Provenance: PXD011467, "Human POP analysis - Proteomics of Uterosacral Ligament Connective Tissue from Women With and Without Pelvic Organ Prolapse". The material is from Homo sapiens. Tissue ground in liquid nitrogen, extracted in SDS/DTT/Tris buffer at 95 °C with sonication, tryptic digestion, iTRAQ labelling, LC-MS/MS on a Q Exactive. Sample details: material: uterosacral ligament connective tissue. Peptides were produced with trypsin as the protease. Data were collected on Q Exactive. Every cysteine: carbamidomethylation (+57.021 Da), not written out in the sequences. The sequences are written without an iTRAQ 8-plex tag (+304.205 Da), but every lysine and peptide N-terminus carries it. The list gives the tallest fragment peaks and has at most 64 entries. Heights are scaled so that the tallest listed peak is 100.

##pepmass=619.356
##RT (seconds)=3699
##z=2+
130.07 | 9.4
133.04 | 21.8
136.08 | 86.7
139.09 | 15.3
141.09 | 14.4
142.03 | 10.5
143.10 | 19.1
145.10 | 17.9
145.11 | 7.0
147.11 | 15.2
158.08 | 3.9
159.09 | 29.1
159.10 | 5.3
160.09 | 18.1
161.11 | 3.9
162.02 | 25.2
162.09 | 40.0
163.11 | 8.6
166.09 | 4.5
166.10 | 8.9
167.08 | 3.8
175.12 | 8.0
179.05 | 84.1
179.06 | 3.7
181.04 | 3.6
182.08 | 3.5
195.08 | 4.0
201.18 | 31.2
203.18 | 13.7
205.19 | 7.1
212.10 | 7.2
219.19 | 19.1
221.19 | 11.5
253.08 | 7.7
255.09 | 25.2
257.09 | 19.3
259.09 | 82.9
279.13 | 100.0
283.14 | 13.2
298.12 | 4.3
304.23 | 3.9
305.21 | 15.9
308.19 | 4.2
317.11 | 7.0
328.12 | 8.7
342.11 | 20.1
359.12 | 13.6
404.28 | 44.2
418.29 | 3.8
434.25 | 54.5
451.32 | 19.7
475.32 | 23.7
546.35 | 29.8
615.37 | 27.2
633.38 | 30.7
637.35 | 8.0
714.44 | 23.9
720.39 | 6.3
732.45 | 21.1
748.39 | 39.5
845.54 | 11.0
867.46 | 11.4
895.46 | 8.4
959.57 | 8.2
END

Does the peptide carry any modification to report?
No, there is none to report.

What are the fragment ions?
imm(Y) at 136.08, y1+ at 182.08, y2+ at 279.13, tag ion at 305.21, b1+ at 404.28, b2+ at 475.32, b3+ at 546.35, b4-H2O+ at 615.37, b4+ at 633.38, b5-H2O+ at 714.44, b5+ at 732.45, b6+ at 845.54, b7+ at 959.57

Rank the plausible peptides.
VAASVLNPY (prob. 0.99)

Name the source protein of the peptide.
ATP synthase peripheral stalk subunit OSCP, mitochondrial (ATP5PO, P48047), residues 74 to 82.

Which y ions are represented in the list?
y1 and y2.

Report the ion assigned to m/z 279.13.
At m/z 279.13 the ion is y2+, which denotes the last 2 residues (PY), charge 1+.

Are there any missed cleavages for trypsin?
None present.